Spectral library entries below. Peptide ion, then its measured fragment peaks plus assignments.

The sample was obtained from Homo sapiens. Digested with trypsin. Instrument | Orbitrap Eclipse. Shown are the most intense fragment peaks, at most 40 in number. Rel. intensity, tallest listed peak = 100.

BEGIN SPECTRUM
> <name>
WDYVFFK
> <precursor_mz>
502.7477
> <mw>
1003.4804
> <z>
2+
#peak_mz|relative abundance|label
86.096|10|
120.081|21|immonium F
129.102|17|y1-H2O
130.065|26|
130.086|10|y1-NH3
132.081|22|
136.076|8|immonium Y
147.113|27|y1
159.092|84|immonium W
167.055|29|
170.060|74|
187.144|12|
202.087|7|
215.140|7|
239.095|12|
263.140|8|internal YV
279.097|11|internal DY
285.087|28|
294.182|43|y2
299.062|100|
302.114|13|b2
344.977|13|
359.029|17|
378.167|21|internal DYV
410.209|7|internal YVF
415.037|35|
420.156|12|
441.250|54|y3
448.151|12|
480.237|13|
494.235|27|precursor-NH3^2+
519.226|11|
525.236|9|internal DYVF
540.318|33|y4
547.219|13|
562.293|12|
677.402|7|
703.382|40|y5
790.483|10|
818.408|76|y6
END SPECTRUM
Confidence: 99%

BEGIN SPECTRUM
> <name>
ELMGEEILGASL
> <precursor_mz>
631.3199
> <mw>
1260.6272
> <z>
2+
#peak_mz|relative abundance|label
104.052|9|immonium M
120.081|11|
132.101|36|y1
148.656|17|
148.664|48|
148.674|26|
148.693|30|
148.705|17|
148.714|13|
148.721|6|
148.731|7|
159.075|14|internal AS
173.128|27|
181.485|39|
197.128|7|
201.123|17|y2-H2O
215.138|26|a2
216.097|11|internal GAS
219.133|100|y2
225.123|8|b2-H2O
243.134|21|b2
316.114|10|internal GEE
318.112|11|internal MGE
329.182|19|y4-H2O
429.196|8|internal GEEI
442.264|10|y5-H2O
447.153|7|internal MGEE
460.275|11|y5
542.225|8|b5-H2O
560.241|11|b5
671.271|13|b6-H2O
673.314|7|
689.282|16|b6
757.350|7|
784.361|12|b7-H2O
801.390|7|
802.365|23|b7
870.443|7|
930.437|7|
972.471|12|b9
END SPECTRUM
Confidence: 99%

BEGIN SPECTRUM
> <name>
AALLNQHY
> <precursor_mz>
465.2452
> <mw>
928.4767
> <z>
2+
#peak_mz|relative abundance|label
86.096|86|immonium L/I
99.031|8|
110.071|17|immonium H
115.086|48|a2
129.102|15|
136.075|17|immonium Y
143.081|46|b2
147.112|10|
157.133|20|internal AL-CO
158.092|31|
171.113|9|
175.118|18|
181.511|37|
182.081|19|y1
185.111|11|
185.128|100|internal AL
187.145|9|
199.180|43|internal LL-CO
211.143|16|
227.174|16|internal LL
256.165|34|b3
279.036|9|
281.149|60|
284.196|20|
319.139|69|y2
331.945|10|
380.166|12|internal NQH
430.171|18|y3-NH3
448.164|16|
475.305|16|
489.303|34|
493.249|11|internal LNQH
496.323|18|
544.217|12|y4-NH3
561.240|73|y4
576.293|12|
606.335|14|
674.325|87|y5
704.347|11|
787.409|43|y6
END SPECTRUM
Confidence: 99%